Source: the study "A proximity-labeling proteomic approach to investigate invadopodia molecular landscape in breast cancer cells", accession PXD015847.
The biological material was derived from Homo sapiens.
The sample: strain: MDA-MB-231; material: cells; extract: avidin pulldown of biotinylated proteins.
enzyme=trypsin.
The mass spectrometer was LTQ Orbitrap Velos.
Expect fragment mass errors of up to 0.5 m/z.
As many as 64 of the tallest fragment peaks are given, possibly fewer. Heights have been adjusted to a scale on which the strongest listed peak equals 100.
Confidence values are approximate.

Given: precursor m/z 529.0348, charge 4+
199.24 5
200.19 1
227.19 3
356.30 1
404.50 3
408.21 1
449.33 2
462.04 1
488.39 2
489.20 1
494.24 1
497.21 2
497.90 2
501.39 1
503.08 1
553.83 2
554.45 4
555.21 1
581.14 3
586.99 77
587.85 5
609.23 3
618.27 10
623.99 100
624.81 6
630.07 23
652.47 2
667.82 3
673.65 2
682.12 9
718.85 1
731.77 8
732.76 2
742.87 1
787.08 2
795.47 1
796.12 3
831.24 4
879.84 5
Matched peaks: 404.50: y5++ | 553.83: y8++ | 618.27: y9++ | 682.12: y10++ | 731.77: y11++ | 831.24: y13++ | 586.99: y14+++ | 630.07: y15+++ | 227.19: b2 | 652.47: b6 | 623.99: y15-H2O+++ | 199.24: a2
Likeliest peptide: LLEPAQVQQLADKYH(cam)FR 0.45; or LLEPAQVQQLADK(cam)YHFR 0.15; or LLEPAQVQQLAD(cam)KYHFR 0.10
Precursor neutral mass: 2112.110 Da